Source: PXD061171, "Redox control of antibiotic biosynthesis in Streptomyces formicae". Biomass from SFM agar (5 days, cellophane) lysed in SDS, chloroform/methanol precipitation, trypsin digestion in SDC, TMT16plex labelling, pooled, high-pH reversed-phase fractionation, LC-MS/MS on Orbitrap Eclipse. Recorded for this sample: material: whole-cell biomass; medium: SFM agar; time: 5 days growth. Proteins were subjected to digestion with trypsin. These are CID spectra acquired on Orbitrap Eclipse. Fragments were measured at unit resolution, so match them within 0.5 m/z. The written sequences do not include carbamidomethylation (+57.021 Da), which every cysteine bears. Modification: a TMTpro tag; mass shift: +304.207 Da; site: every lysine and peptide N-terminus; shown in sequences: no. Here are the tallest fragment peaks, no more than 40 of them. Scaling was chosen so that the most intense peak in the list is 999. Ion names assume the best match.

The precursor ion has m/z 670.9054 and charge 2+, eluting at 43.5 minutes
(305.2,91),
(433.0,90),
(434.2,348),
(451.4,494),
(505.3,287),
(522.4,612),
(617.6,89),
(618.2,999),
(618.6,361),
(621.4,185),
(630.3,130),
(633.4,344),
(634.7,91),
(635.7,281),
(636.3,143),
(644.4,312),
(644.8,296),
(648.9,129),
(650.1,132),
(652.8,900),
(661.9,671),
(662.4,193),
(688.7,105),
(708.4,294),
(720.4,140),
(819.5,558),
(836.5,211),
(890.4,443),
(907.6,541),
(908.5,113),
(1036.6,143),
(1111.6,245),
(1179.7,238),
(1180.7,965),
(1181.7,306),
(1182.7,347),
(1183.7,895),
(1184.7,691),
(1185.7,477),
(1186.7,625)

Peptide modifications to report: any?
No, none.

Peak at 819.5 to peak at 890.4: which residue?
Between the peaks lies a gap of 70.9, matching alanine (A), for which the residue mass is 71.0.

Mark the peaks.
451.4  y1 +K
522.4  y2 +A
621.4  y3 +V
708.4  y4 +S
836.5  y5 +Q
907.6  y6 +A
434.2  b1 +E
505.3  b2 +A
633.4  b3 +Q
720.4  b4 +S
819.5  b5 +V
890.4  b6 +A
661.9  prec-H2O++
908.5  y6 M+1

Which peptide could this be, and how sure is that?
EAQSVAK, probability 0.99

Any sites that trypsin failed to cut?
The peptide contains none.

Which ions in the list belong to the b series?
b1, b2, b3, b4, b5 and b6.

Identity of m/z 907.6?
m/z 907.6 corresponds to y6, i.e. the last 6 residues (AQSVAK), charge 1+.

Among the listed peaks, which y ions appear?
y1, y2, y3, y4, y5 and y6.